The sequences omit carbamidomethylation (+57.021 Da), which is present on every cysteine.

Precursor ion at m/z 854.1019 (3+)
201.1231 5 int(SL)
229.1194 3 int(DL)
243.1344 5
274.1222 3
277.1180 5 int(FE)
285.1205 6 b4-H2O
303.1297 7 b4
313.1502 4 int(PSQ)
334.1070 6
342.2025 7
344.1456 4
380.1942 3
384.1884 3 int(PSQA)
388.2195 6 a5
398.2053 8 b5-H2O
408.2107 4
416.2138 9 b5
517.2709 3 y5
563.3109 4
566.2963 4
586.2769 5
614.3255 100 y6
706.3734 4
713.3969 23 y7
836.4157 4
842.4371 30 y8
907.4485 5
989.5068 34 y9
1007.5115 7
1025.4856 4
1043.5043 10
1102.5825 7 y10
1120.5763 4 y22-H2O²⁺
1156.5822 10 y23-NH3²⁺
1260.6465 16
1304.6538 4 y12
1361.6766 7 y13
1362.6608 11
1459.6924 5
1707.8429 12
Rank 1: GSSALPSQASLSIGSDLFEVPSGPTR (90%)
Calculated mass: 2559.2817 Da | Mass error: +0.9 ppm | Intensity explained: 69% | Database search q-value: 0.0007 | From protein: Epsin-2 isoform X1 (epn2, A0AC58J3E6) | Location: 416-441 | Observed mass: 2559.284 Da

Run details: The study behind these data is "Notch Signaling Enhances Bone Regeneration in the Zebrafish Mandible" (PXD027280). The sample comes from Danio rerio. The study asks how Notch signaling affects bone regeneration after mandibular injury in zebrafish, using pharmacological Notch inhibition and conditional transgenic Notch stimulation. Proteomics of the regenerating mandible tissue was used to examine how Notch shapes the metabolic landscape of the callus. Homogenized mandible tissue protein (200 µg) digested by FASP with LysC and trypsin, C18 desalted; nanoUPLC 180 min reversed-phase gradient on Q Exactive HF, positive ESI, Top15 data-dependent HCD. Conditions of this sample: material: regenerating mandible tissue. The sample was digested using trypsin. Instrument for these spectra: Q Exactive HF. Fragment m/z values are singly charged equivalents where a charge could be assigned, and as recorded otherwise.